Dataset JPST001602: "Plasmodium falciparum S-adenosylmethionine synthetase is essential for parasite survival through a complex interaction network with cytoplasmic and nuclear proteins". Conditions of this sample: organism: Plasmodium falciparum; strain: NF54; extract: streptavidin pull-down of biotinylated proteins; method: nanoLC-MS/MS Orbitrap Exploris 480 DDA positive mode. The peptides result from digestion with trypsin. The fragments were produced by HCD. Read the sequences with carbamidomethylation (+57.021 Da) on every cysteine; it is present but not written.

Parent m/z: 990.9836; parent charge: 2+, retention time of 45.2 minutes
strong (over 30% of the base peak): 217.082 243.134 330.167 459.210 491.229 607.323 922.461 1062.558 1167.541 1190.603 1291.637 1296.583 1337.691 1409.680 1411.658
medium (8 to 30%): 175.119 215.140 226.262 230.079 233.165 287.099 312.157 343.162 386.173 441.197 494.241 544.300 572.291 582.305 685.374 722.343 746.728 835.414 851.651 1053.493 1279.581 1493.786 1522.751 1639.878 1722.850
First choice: SEIEILENMSLDLGFDR
Assignment confidence: 99%
Alternatives: none
Molecular formula: C85H137N21O31S
Theoretical neutral mass: 1979.9510 Da
Precursor error: +0.8 ppm
Share of listed intensity explained: 61%
Bond coverage: 12 of 16
Residues the ladder does not order: S1-E2, S10-L11, G14-D16
Labelled peaks: 175.12: y1; 215.14: EI-CO internal; 217.08: b2; 243.13: EI internal; 312.16: b3-H2O; 330.17: b3; 441.20: b4-H2O; 459.21: b4; 494.24: y4; 544.30: a5; 572.29: b5; 607.32: y5; 685.37: b6; 722.34: y6; 922.46: y8; 1053.49: y9; 1167.54: y10; 1279.58: y11-NH3; 1296.58: y11; 1409.68: y12; 1522.75: y13